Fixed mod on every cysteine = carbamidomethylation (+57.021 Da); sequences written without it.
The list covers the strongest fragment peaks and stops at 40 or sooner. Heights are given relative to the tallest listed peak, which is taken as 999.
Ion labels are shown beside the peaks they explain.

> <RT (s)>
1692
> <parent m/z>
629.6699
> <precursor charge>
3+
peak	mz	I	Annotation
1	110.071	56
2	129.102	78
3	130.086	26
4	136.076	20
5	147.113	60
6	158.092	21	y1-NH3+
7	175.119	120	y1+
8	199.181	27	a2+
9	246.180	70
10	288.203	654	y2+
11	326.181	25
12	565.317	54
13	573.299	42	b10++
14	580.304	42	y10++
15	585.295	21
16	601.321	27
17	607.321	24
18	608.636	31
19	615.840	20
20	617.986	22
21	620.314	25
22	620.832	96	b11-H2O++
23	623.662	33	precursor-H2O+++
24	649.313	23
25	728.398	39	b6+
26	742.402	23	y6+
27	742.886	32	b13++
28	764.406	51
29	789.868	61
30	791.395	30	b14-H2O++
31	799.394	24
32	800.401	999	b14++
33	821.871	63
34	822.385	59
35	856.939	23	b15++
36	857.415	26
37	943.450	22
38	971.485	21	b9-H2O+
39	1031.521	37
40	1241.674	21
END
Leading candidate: LLRSEESSSRLPEDIR
Confidence: highly likely, 90%
Modified residues: none
Elemental formula: C78H135N25O29
Theoretical neutral mass: 1885.9858 Da
Mass error: +1.1 ppm
Matched intensity: 70%
Bond coverage: 5 of 15
Observed mass: 1885.988 Da

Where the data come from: The study covers Homo sapiens and Mus musculus. Protease used: trypsin. Precursors were fragmented using HCD.